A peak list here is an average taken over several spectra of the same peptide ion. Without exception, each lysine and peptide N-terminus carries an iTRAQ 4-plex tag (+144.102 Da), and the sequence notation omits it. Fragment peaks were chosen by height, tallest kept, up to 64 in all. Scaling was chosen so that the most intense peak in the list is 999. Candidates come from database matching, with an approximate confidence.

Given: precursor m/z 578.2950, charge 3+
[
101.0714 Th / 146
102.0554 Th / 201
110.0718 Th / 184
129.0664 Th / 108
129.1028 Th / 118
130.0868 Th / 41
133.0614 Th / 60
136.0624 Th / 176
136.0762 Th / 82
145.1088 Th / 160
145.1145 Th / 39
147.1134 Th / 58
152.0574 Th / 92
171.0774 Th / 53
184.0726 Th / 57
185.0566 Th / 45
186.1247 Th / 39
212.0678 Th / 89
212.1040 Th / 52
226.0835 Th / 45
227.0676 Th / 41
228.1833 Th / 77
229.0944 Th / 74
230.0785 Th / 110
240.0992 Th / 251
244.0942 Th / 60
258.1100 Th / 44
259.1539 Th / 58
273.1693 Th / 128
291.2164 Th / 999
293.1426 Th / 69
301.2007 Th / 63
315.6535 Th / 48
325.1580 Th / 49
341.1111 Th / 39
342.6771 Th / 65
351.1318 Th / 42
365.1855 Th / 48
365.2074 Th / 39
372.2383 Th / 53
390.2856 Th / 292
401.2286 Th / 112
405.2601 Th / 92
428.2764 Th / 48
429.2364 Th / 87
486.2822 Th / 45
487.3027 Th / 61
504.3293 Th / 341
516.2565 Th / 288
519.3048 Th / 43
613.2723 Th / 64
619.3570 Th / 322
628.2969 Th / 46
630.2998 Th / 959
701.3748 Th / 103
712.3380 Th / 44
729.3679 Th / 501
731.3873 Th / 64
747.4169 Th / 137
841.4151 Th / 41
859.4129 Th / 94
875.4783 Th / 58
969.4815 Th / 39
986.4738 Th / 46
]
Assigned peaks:
  291.22 y1+
  630.30 b4+
  729.37 b5+
  504.33 y3+
  619.36 y4+
  390.29 y2+
  516.26 b3+
  240.10 int(EQ-H2O)
  102.06 immonium E
  145.11 intact tag
  101.07 immonium Q
  747.42 y5+
  273.17 b1+
  401.23 b2+
  230.08 int(DN)
  701.37 a5+
  429.24 y6-H2O++
  613.27 b4-NH3+
  487.30 y3-NH3+
  244.09 int(QD)
  875.48 y6+
  986.47 b7+
  712.34 b5-NH3+
  258.11 int(EQ)
  365.21 y5-H2O++
ID: QQDNVEQQDNVK
Estimated confidence: very high, 99%
Modified residues: only the fixed ones | Formula: C65[13C]6H117N21[15N]2O27 | Calculated mass: 1731.8631 Da | Bond coverage: 11 of 11

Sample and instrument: Organism(s): Plasmodium falciparum. Method used for fragmentation: HCD.